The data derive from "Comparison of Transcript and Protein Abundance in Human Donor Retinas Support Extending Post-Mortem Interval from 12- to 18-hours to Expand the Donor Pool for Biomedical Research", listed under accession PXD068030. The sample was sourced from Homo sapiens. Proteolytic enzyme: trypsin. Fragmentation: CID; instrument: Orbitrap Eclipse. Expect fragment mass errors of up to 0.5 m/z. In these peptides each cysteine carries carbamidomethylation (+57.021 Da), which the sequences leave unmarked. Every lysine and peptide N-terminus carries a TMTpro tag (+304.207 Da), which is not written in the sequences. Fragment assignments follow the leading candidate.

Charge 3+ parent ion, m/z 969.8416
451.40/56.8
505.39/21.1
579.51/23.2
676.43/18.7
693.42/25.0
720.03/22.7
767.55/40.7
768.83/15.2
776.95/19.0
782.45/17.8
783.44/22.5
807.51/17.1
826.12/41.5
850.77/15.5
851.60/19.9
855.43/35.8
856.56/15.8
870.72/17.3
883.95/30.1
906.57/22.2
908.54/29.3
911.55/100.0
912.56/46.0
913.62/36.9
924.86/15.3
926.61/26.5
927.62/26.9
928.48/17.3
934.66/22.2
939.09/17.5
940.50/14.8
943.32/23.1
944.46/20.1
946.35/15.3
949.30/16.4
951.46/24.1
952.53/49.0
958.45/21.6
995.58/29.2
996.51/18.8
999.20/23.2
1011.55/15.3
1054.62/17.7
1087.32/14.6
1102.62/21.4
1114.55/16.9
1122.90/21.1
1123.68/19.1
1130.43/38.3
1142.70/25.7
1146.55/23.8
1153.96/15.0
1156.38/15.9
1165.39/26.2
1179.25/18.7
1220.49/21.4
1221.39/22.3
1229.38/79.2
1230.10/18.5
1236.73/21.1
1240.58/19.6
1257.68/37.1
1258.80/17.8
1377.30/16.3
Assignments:
451.40,y1
579.51,y2
693.42,y3
807.51,y4
908.54,y5
995.58,y6
1142.70,y7
1257.68,y8
999.20,y15 2+
783.44,b4
911.55,b5
1236.73,b8
720.03,b10 2+
826.12,b12 2+
883.95,b13 2+
1165.39,b18 2+
1229.38,b19 2+
767.55,b11-H2O 2+
676.43,y3-NH3 or b9 2+
912.56,b5 iso1
996.51,y6 iso1
1258.80,y8 iso1
Peptide: AM[Oxidation]FLQPDLDSLVDFSTNNQK
Probability correct: 99%
Modified residues: oxidation on M2 | Formula: C116[13C]14H205N27[15N]4O41S | Theoretical neutral mass: 2906.4981 Da | Mass error: +1.7 ppm | Matched intensity: 46% | Bond coverage: 12 of 19 | Protein: Myb-binding protein 1A (MYBBP1A, Q9BQG0) | Residues: 412-431 | Precursor neutral mass: 2906.503 Da | Order not shown by the fragments: A1-L4, P6-L8, D9-S10, L11-V12